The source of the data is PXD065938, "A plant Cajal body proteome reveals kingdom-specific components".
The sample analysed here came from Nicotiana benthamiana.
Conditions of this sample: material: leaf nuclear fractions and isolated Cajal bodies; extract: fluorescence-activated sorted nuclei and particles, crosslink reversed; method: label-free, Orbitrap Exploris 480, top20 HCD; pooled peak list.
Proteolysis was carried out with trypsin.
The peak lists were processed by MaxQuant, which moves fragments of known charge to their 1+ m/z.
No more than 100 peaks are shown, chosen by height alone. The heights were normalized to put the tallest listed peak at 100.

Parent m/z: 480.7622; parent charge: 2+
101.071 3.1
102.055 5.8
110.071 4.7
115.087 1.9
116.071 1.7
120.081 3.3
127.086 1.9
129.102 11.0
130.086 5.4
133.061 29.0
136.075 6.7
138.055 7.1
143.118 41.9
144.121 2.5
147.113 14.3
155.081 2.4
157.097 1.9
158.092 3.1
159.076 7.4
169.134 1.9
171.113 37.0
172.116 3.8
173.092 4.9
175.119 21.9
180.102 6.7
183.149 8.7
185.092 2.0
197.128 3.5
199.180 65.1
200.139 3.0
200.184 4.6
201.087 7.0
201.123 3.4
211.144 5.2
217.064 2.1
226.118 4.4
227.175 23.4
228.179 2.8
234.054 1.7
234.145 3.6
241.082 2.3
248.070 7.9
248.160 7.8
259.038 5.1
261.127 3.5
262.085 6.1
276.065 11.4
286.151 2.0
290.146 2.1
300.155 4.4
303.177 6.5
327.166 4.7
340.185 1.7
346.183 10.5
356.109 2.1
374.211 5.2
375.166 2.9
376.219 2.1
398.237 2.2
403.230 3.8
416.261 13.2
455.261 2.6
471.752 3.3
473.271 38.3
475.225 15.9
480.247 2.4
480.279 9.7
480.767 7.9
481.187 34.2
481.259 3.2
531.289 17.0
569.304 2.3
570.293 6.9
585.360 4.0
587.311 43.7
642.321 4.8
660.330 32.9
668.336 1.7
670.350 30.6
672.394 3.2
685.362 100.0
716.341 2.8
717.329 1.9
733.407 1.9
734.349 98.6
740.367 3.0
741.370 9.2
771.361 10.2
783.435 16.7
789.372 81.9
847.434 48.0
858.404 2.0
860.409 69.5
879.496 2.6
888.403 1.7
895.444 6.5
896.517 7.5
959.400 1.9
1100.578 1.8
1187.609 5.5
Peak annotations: 101.071 immonium Q, 129.102 y(1)-H2O, 130.086 y(1)-NH3, 147.113 y(1), 199.180 a(2), 200.184 a(2) isotope, 227.175 b(2), 228.179 b(2) isotope, 248.160 y(2), 327.166 int. PQT, 374.211 b(3), 375.166 int. LM[+15.9949]N, 376.219 y(3), 455.261 y(4)-H2O, 471.752 prec-H2O²⁺, 473.271 y(4), 569.304 y(5)-H2O, 570.293 y(5)-NH3, 587.311 y(5), 670.350 y(6)-CH4SO, 716.341 y(6)-H2O, 717.329 y(6)-NH3, 734.349 y(6), 783.435 y(7)-CH4SO, 847.434 y(7)
Interpretation: LLM[+15.9949]NPQTK, probability 0.99
Modified residues: oxidation on M3 | Precursor mass error: -1.2 ppm | Share of listed intensity explained: 37% | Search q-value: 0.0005 | Precursor neutral mass: 959.510 Da